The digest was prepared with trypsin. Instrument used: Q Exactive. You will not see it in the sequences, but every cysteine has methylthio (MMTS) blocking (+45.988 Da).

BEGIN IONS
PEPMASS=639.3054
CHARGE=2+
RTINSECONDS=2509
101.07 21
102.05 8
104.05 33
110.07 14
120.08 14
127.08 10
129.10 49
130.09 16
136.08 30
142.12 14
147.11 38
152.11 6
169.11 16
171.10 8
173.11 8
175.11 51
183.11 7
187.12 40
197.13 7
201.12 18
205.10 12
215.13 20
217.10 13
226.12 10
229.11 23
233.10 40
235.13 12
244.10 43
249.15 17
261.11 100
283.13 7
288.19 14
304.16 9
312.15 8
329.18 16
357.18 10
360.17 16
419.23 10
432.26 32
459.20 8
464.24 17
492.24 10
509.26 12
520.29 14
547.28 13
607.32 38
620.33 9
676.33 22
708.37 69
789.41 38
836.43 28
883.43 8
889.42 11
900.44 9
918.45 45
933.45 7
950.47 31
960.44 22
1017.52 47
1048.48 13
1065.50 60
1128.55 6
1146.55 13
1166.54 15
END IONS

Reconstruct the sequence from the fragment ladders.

The neutral mass is 1276.596 Da for the 2+ precursor at m/z 639.3054.

y series | from C-terminus | start H2O + H+ (19.018):
y1 147.11: +128.09 = K
y3 432.26: +285.15 = a gap consistent with E + R, or V + W
y4 547.28: +115.02 = D
y5 676.33: +129.05 = E
y6 789.41: +113.08 = L/I
y7 918.45: +129.04 = E
y8 1017.52: +99.07 = V
y9 1146.55: +129.03 = E
From the end of the y ladder to the whole peptide (MH+): 131.05 = M

These singly charged ions give only part of the sequence: MEVELED[gap 285.15]K. Read L as L or I.

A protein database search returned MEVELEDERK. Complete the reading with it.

- ER: calculated 285.144, observed 285.15
Its calculated mass is 1276.597 Da, and the precursor gives 1276.596.

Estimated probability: 0.99
What each peak is:
* 104.05 = immonium M
* 129.10 = y1-H2O
* 147.11 = y1
* 233.10 = a2
* 432.26 = y3
* 509.26 = y8++
* 547.28 = y4
* 676.33 = y5
* 789.41 = y6
* 900.44 = y7-H2O
* 918.45 = y7
* 1017.52 = y8
* 1128.55 = y9-H2O
* 1146.55 = y9